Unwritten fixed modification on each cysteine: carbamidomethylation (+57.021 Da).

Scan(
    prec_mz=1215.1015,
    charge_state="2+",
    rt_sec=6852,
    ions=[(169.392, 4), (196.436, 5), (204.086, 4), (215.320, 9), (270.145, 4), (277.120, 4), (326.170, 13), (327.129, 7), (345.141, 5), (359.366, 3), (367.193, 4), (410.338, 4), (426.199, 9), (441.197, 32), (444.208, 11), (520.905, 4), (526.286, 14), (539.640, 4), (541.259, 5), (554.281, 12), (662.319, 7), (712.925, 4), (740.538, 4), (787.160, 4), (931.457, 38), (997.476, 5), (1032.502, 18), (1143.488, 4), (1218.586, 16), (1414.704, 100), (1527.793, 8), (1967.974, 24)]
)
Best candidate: TSSSVPLDDIPVWTPTAGGSGQTR
Match confidence: high
Alternative assignments: nothing close
PTMs: none
Error: +0.6 ppm
Explained intensity: 76%
Protein: Mono-ADP ribosylhydrolase 1 (MACROD1, A0A671X5Q7)
Location: 155-178
Organism: Sparus aurata
Order not shown by the fragments: T1-V5, P6-D9, P11-V12, P15-A17, G18-R24
Peak assignments:
270.145: int. PTA
326.170: int. PLD
345.141: b4-H2O
441.197: int. PLDD
444.208: b5-H2O
541.259: b6-H2O
554.281: int. PLDDI
662.319: y7
931.457: y10
997.476: b10-H2O
1032.502: y11
1218.586: y12
1414.704: y14
1527.793: y15
1967.974: y19

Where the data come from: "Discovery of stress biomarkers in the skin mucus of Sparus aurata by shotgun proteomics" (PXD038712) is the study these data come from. Source species: Sparus aurata. Recorded for this sample: material: skin mucus; treatment: hypoxia. The digest was prepared with trypsin. Note that the instrument was Q Exactive.